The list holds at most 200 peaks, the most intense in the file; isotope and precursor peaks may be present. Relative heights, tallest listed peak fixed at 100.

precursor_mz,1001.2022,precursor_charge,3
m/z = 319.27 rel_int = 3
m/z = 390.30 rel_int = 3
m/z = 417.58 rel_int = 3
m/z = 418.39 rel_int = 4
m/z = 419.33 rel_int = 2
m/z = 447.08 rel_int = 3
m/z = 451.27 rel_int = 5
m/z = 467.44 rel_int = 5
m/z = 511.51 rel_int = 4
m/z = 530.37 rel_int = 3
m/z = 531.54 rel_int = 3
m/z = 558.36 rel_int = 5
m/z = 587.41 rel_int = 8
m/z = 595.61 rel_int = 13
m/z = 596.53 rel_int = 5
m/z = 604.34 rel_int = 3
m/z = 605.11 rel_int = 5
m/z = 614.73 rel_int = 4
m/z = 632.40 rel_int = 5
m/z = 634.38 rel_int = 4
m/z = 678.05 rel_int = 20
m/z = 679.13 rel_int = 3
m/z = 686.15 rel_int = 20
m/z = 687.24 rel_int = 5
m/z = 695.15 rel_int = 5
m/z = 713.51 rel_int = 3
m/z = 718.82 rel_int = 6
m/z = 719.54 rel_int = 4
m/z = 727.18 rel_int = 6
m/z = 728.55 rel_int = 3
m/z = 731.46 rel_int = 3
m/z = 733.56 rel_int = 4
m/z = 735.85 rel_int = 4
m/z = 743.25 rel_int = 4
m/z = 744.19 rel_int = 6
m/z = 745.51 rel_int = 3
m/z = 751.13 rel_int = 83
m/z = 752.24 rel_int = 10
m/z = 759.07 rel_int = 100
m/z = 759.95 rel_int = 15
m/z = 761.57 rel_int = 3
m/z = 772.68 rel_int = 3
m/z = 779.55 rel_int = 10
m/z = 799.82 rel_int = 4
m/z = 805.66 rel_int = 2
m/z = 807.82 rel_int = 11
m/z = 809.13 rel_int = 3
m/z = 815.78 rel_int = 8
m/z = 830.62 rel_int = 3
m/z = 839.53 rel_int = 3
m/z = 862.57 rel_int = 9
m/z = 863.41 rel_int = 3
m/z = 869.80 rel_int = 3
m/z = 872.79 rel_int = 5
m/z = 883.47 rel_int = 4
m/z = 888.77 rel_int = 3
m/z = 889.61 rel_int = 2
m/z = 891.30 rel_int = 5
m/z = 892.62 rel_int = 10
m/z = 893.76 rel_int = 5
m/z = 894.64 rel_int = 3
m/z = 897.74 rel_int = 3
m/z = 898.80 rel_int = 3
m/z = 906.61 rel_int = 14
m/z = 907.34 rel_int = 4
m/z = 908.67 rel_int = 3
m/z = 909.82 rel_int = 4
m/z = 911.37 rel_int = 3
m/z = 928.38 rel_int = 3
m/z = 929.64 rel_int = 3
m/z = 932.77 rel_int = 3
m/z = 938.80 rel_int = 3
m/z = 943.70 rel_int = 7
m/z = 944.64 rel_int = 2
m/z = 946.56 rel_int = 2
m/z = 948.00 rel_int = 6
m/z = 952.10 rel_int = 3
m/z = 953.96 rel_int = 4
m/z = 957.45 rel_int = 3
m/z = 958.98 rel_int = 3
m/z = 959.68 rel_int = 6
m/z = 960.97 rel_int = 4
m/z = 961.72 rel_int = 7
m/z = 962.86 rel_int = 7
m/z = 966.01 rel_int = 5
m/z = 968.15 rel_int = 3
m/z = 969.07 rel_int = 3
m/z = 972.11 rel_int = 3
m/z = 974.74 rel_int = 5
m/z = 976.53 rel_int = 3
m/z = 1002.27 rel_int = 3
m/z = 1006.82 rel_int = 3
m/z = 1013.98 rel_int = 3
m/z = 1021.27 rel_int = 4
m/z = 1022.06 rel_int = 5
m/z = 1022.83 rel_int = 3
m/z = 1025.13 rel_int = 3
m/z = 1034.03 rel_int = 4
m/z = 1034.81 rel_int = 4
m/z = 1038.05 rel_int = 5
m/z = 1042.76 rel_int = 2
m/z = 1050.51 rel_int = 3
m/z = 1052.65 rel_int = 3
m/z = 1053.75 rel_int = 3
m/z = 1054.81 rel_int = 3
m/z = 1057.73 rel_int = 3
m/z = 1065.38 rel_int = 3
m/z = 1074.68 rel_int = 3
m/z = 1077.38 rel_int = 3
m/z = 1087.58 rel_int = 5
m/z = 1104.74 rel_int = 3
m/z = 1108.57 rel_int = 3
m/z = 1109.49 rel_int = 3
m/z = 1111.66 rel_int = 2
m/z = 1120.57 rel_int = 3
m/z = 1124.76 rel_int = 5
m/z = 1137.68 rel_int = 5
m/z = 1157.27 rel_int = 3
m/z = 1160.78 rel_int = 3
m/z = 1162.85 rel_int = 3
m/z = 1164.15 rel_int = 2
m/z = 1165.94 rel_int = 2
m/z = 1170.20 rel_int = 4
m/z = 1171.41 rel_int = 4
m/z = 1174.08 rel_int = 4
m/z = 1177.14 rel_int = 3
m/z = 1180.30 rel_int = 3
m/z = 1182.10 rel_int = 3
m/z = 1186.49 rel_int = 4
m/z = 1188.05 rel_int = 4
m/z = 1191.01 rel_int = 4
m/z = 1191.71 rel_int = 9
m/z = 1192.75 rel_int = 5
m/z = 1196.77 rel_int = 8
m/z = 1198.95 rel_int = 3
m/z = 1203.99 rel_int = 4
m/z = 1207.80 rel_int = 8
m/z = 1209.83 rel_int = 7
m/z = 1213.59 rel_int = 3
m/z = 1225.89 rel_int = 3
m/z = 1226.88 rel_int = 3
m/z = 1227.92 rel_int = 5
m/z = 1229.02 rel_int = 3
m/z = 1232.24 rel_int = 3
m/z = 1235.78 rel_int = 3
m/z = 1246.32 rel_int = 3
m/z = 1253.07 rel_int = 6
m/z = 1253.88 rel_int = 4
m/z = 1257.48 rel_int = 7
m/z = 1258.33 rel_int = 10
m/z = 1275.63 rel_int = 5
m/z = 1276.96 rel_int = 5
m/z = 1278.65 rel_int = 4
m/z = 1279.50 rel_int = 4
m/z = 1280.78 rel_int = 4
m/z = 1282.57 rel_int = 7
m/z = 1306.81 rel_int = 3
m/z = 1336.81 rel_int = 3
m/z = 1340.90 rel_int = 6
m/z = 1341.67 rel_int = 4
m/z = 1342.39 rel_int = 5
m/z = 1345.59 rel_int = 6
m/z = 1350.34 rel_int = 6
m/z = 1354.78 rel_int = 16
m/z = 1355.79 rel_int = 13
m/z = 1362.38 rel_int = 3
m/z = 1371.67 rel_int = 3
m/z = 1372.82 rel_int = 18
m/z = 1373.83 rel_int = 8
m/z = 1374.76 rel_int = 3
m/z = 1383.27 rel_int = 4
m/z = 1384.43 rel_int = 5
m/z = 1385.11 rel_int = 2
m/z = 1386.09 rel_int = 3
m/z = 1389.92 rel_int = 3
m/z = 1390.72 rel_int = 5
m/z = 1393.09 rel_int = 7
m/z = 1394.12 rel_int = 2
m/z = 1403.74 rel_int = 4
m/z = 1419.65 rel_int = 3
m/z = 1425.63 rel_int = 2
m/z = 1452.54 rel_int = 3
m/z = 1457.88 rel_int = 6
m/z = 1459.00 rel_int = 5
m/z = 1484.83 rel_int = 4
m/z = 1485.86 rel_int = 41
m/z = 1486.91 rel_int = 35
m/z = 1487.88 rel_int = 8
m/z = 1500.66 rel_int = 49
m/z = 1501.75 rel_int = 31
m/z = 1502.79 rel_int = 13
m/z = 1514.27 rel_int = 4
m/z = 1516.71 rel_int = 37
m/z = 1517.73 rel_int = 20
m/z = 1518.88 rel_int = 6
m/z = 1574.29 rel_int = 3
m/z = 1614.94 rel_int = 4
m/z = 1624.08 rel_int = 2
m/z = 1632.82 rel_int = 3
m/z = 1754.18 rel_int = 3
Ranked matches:
1. (+304.21)-ILTFLESTYIPPSYISEM(+31.99)EK(+304.21) (prob. 90%)
PTMs: an iTRAQ 8-plex tag on the N-terminus, dioxidation on M18 and an iTRAQ 8-plex tag on K20; Molecular formula: C124[13C]14H217N27[15N]2O42S; Calculated mass: 3000.5867 Da; Error: -0.6 ppm; Intensity explained: 28%; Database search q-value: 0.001
Assigned peaks:
418.39  b(1)
451.27  y(1)
632.40  b(3)
759.07  y(10)++
779.55  b(4)
815.78  y(11)++
892.62  b(5)
893.76  b(5) isotope
1191.71  b(8)-H2O
1192.75  b(8)-H2O isotope
1209.83  b(8)
1354.78  b(9)-H2O
1355.79  b(9)-H2O isotope
1372.82  b(9)
1373.83  b(9) isotope
1419.65  y(9)
1485.86  b(10)
1486.91  b(10) isotope
1516.71  y(10)
1517.73  y(10) isotope

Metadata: The analysed material came from Rattus rattus. The sample: material: INS-1E insulinoma cells; strain: INS-1E. Protease for the digest: trypsin. MS2 spectra: CID, acquired on LTQ Orbitrap Velos. The fragment scans are low resolution (about ±0.5 m/z).